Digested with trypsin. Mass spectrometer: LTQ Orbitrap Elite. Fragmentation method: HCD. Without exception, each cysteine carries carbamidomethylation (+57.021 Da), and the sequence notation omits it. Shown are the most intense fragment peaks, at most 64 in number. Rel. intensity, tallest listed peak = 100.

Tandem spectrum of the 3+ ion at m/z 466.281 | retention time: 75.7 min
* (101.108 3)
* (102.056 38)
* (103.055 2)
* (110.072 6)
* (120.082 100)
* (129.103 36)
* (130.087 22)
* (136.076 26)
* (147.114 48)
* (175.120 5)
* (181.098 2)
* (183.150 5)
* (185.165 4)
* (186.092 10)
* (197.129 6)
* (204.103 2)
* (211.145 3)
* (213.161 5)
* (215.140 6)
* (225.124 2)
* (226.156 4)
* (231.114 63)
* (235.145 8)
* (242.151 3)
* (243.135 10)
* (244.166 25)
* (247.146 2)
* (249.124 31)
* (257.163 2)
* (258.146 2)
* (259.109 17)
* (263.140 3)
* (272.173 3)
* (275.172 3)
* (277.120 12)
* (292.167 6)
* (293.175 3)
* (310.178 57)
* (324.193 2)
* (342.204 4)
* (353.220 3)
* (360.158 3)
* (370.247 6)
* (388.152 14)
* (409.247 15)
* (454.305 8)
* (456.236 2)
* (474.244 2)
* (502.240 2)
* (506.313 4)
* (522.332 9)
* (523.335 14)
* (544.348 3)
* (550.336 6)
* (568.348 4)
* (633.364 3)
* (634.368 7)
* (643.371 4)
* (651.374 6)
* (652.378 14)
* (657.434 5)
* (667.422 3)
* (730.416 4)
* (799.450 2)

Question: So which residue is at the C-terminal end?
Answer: That is lysine (K).

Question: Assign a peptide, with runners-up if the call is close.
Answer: {"KQLPTVFEPLPK": "99%"}

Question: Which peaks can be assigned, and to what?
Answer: 147.114 -> y1, 244.166 -> y2, 454.305 -> y4, 730.416 -> y6, 257.163 -> b2, 370.247 -> b3, 568.348 -> b5, 667.422 -> b6, 129.103 -> y1-H2O, 130.087 -> y1-NH3, 226.156 -> y2-H2O, 353.220 -> b3-NH3, 550.336 -> b5-H2O, 101.108 -> a1, 102.056 -> imm E, 120.082 -> imm F

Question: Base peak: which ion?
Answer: Peak at m/z 120.082, assigned imm F: the immonium ion of phenylalanine.

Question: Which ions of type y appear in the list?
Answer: y1, y2, y4 and y6.

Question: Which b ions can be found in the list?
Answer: b2, b3, b5 and b6.

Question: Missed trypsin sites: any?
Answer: Yes, 1: after K1.